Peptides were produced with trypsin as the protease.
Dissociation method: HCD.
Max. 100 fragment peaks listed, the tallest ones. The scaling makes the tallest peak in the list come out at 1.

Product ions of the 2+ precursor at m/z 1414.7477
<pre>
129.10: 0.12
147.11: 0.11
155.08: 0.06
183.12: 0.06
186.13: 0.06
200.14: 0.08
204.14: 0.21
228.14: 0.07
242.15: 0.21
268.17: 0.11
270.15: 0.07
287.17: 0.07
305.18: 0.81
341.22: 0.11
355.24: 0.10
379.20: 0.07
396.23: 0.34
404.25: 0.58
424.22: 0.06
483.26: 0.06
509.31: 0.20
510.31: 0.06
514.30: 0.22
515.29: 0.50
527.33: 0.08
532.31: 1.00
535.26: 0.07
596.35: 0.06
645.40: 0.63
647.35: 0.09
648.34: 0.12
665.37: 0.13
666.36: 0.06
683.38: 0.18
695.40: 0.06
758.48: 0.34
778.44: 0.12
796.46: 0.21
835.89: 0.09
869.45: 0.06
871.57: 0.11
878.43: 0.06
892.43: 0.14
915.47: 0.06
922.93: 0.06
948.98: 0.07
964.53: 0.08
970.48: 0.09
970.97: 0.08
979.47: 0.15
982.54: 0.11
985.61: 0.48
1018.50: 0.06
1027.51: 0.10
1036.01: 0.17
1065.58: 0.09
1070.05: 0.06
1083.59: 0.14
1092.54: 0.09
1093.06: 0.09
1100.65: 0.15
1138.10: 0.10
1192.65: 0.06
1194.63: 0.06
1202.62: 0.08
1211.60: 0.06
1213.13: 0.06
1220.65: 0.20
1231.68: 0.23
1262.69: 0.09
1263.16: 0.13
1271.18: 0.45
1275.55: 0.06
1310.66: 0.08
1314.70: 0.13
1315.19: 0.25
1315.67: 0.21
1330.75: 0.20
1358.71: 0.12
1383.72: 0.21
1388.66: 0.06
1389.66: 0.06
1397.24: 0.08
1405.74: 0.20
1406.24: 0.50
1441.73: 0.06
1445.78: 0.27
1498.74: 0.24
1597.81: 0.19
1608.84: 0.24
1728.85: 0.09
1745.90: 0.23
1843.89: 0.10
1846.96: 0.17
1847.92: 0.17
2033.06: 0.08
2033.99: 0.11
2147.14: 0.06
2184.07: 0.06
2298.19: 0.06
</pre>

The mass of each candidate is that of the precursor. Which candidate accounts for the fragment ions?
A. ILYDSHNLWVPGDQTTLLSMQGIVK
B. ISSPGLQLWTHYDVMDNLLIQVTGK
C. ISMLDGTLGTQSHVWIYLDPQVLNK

ISSPGLQLWTHYDVMDNLLIQVTGK, option B. The number of matched b and y ions is 1 for A, 34 for B and 2 for C.

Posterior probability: 99%
Identified fragments: 129.10 -> y1-H2O+, 147.11 -> y1+, 155.08 -> PG internal, 183.12 -> b2-H2O+, 186.13 -> y2-H2O+, 200.14 -> NL-CO internal, 204.14 -> y2+, 228.14 -> NL internal, 242.15 -> LQ internal, 268.17 -> PGL internal, 270.15 -> b3-H2O+, 287.17 -> y3-H2O+, 305.18 -> y3+, 341.22 -> NLL internal, 355.24 -> LQL internal, 396.23 -> PGLQ internal, 404.25 -> y4+, 424.22 -> b5-H2O+, 509.31 -> PGLQL internal, 514.30 -> y5-H2O+, 515.29 -> y5-NH3+, 532.31 -> y5+, 645.40 -> y6+, 665.37 -> b7-H2O+, 666.36 -> b7-NH3+, 683.38 -> b7+, 695.40 -> PGLQLW internal, 758.48 -> y7+, 778.44 -> b8-H2O+, 796.46 -> b8+, 871.57 -> y8+, 915.47 -> y16-NH3++, 964.53 -> b9-H2O+, 970.48 -> b17-H2O++, 970.97 -> b17-NH3++, 979.47 -> b17++, 982.54 -> b9+, 985.61 -> y9+, 1027.51 -> b18-NH3++, 1036.01 -> b18++, 1065.58 -> b10-H2O+, 1083.59 -> b10+, 1092.54 -> b19++, 1100.65 -> y10+, 1192.65 -> a11+, 1213.13 -> b21++, 1220.65 -> b11+, 1231.68 -> y11+, 1271.18 -> y22++, 1314.70 -> y23++, 1330.75 -> y12+, 1383.72 -> b12+, 1405.74 -> precursor-H2O++, 1406.24 -> precursor-NH3++, 1445.78 -> y13+, 1498.74 -> b13+, 1597.81 -> b14+, 1608.84 -> y14+, 1728.85 -> b15+, 1745.90 -> y15+, 1843.89 -> b16+, 1846.96 -> y16+, 2033.06 -> y17+, 2184.07 -> b19+